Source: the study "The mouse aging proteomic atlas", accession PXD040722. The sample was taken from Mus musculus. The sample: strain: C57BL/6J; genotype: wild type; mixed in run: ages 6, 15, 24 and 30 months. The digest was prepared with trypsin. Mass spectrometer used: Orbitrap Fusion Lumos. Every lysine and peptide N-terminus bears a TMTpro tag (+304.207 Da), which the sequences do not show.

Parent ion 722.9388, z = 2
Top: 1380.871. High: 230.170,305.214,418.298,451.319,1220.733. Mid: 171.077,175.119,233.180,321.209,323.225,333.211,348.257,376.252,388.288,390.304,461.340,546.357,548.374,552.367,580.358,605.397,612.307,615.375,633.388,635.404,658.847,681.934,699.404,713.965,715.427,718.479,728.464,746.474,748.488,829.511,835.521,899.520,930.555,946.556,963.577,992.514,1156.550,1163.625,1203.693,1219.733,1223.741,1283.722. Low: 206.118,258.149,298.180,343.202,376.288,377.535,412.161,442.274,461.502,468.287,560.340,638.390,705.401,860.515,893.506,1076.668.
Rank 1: IQSLM[+15.9949]TK
Match probability: 99%
Other contenders: none
Mods: oxidation on M5
Calculated monoisotopic mass: 1443.8616 Da
Matched intensity: 42%
Bonds covered: 6 of 6
Taxon: Mus musculus
Fragment ions:
cleaved tag 305.214
a1 390.304
b1 418.298
y1 451.319
b2 546.357
y2 552.367
a3 605.397
b3-H2O 615.375
b3 633.388
y3-CH4SO 635.404
y3 699.404
a4 718.479
b4-H2O 728.464
b4 746.474
y4-CH4SO 748.488
b5-CH4SO 829.511
y5-CH4SO 835.521
b5 893.506
y5 899.520
b6-CH4SO 930.555
y6-CH4SO 963.577